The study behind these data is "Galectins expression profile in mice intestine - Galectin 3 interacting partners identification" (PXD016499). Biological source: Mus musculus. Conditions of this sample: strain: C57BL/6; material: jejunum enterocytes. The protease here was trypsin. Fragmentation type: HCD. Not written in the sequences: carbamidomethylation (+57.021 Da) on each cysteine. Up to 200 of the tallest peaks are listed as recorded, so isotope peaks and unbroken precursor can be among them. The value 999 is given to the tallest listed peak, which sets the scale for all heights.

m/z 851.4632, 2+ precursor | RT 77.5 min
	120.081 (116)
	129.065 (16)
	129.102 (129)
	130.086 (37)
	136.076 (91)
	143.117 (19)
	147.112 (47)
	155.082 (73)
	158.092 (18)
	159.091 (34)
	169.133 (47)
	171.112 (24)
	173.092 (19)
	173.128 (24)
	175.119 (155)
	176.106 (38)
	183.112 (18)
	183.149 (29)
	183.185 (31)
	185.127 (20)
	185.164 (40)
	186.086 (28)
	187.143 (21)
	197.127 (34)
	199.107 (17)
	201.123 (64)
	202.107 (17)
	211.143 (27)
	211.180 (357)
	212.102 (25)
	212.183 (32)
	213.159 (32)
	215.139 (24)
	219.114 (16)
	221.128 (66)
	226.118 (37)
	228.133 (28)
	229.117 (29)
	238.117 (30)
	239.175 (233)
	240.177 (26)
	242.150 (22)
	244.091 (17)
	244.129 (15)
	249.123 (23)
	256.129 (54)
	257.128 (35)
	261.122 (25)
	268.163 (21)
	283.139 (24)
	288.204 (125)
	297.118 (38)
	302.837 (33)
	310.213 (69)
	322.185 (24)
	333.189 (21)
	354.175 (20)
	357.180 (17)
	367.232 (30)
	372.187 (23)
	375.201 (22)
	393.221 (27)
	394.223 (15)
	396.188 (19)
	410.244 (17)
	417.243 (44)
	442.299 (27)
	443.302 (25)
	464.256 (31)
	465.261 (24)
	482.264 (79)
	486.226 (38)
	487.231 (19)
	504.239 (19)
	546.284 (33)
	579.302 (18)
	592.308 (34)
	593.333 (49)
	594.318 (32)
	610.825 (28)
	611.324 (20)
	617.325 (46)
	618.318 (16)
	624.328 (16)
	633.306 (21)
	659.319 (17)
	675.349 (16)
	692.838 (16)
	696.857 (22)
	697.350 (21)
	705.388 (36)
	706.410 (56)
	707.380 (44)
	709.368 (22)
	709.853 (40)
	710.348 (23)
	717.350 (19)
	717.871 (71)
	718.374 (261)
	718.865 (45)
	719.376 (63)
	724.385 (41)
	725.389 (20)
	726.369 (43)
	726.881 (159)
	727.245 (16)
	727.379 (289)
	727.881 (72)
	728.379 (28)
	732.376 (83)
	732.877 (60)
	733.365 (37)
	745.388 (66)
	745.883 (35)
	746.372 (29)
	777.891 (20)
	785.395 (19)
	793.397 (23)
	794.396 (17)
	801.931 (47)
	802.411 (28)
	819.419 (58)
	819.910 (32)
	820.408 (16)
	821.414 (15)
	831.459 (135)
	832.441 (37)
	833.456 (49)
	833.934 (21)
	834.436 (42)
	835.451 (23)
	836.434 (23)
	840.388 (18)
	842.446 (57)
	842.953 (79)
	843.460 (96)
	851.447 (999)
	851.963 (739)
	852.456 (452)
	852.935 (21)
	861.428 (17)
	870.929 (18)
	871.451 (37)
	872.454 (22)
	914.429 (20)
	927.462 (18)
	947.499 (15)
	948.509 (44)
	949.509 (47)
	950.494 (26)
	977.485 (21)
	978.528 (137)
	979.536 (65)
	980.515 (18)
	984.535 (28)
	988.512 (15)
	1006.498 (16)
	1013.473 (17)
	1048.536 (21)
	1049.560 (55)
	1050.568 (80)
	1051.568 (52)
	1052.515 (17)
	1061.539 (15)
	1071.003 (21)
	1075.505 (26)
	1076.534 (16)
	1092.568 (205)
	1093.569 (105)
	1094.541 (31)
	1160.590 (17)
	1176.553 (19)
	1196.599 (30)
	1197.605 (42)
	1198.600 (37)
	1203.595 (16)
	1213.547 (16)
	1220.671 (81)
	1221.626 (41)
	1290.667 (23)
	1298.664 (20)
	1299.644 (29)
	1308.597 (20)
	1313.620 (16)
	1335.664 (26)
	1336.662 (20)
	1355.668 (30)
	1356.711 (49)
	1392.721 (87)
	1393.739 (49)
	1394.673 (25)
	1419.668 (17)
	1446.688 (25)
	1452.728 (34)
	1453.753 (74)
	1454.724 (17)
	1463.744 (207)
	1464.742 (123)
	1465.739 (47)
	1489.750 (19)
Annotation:
ion	m/z
y1	175.119
y2	288.204
y3	417.243
y4	546.284
y5	617.325
y6	718.374
y7	831.459
y8	978.528
y9	1092.568
y10	1220.671
y10^2	610.825
y11	1335.664
y12	1392.721
y12^2	696.857
y13	1463.744
y13^2	732.376
b2	239.175
b3	310.213
b4	367.232
b5	482.264
b7	724.385
b8	871.451
b9	984.535
y1-17	158.092
b5-18	464.256
b6-17	593.333
b7-17	707.380
a2	211.180
precursor-18^2	842.446
precursor-17^2	842.953
internal-AG	129.065
internal-TA-18	155.082
internal-TA	173.092
internal-LA	185.127
internal-IT-28	187.143
internal-IT-18	197.127
internal-IT	215.139
internal-LAG	242.150
internal-AGD	244.091
internal-DK	244.129
internal-AGDK	372.187
internal-NFI	375.201
imm. F	120.081
a2 13C	212.183
b2 13C	240.177
y10^2 13C	611.324
y6 13C	719.376
b7 13C	725.389
y13^2 13C	732.877
precursor-17^2 13C	843.460
b8 13C	872.454
y8 13C	979.536
y9 13C	1093.569
y11 13C	1336.662
y13 13C	1464.742
y13 13C2	1465.739
Rank 1: [Delta:H(2)C(2)]-VLAGDKNFITAEELR
Probability: 0.65
Neutral mass: 1700.912 Da